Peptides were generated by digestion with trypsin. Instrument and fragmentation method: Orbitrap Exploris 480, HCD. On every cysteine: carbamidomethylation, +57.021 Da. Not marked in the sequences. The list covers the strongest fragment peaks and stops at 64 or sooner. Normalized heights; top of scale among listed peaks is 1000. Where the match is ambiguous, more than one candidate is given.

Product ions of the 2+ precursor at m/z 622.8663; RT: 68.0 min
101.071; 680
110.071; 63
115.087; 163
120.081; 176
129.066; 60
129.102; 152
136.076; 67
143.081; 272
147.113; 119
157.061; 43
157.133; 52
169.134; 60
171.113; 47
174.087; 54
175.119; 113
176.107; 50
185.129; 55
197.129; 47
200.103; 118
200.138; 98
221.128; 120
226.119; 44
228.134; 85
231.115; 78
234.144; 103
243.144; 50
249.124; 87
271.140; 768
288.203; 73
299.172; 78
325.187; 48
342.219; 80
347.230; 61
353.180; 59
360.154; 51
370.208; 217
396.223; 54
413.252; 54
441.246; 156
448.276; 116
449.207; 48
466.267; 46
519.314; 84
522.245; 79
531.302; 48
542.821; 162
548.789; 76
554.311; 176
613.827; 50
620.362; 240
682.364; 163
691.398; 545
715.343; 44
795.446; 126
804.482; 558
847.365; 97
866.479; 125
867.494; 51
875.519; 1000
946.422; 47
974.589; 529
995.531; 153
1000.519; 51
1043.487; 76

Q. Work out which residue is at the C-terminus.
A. The residue is lysine (K).

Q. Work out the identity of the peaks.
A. y1 (147.113), y2 (234.144), y3 (347.230), y4 (448.276), y5 (519.314), y6 (620.362), y7 (691.398), y8 (804.482), y9 (875.519), y10 (974.589), b2 (143.081), b3 (271.140), b4 (370.208), b5 (441.246), y1-H2O (129.102), y11-H2O++ (542.821), b4-NH3 (353.180), a2 (115.087), a3 (243.144), a5 (413.252), int. AL-CO (157.133), int. VA (171.113), int. AL (185.129), int. AQ (200.103), int. QV-CO (200.138), int. QV (228.134), int. AQV (299.172), imm(Q) (101.071)

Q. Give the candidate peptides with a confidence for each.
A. AAQVALATATLSK [99%]

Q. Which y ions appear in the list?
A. y1, y2, y3, y4, y5, y6, y7, y8, y9 and y10.

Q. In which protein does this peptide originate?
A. Probable sugar-binding periplasmic protein (RL1824, Q1MI91, Rhizobium johnstonii), residues 316 to 328 (shared; other genes: 28).

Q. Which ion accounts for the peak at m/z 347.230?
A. It is y3 at m/z 347.230: the last 3 residues (LSK), charge 1+.